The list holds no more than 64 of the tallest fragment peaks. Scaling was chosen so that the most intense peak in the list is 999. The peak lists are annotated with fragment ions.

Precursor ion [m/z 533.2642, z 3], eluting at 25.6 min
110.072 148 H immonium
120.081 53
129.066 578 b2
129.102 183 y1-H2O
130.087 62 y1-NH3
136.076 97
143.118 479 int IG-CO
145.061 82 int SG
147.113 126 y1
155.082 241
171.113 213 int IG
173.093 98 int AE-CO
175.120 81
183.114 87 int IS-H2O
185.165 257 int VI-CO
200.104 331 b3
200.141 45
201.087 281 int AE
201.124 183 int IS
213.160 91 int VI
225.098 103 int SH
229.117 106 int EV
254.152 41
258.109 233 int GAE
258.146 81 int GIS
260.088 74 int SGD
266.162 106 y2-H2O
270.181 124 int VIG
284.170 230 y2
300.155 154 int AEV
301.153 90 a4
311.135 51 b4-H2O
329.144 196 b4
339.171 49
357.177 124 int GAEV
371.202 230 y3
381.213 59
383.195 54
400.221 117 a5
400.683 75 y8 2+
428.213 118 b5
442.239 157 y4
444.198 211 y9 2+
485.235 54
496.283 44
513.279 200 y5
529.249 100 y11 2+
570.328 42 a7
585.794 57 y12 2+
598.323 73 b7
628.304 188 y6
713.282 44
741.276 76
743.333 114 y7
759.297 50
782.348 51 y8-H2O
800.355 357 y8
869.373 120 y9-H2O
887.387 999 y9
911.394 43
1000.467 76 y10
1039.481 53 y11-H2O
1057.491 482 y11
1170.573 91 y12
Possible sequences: {"AGAEVIGISGDDAASHK": "confident"}
Calculated mass: 1596.7744 Da
Cleavages seen: 15 of 16
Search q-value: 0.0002
Taxon: Triticum aestivum
Precursor neutral mass: 1596.771 Da
Stretches of unproven order: A1-G2

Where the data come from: The sample was obtained from Triticum aestivum. Conditions of this sample: material: protoplasts; genotype: transient expression of TaSGT1-GFP; treatment: bait TaSGT1-GFP; time: 16 h after transfection; extract: immunoprecipitation eluate. Digestion enzyme: trypsin. The fragmentation method was HCD.